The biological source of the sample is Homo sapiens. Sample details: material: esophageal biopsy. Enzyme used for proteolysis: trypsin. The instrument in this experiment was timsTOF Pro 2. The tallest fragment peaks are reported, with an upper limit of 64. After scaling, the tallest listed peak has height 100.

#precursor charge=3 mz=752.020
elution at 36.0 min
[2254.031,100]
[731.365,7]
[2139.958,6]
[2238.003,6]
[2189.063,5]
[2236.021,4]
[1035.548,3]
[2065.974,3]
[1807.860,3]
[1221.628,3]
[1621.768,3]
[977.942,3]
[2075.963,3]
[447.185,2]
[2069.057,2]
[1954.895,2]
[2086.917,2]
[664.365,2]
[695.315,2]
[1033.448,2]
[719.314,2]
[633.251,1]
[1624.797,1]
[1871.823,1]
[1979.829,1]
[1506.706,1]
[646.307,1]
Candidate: LGEM(ox)WNNTAADDKQPYEKK
Posterior probability: 0.90
Mods: oxidation on M4 | Monoisotopic mass: 2253.0372 Da | Intensity explained: 74% | Bonds covered: 8 of 18 | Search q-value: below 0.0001 | Taxon: Homo sapiens
Peak assignments: b4+ = 447.185, y5+ = 664.365, y17+++ = 695.315, y16++ = 977.942, b9+ = 1033.448, y8+ = 1035.548, y10+ = 1221.628, y14+ = 1621.768, y15+ = 1807.860, y16+ = 1954.895, b17+ = 1979.829, p+ = 2254.031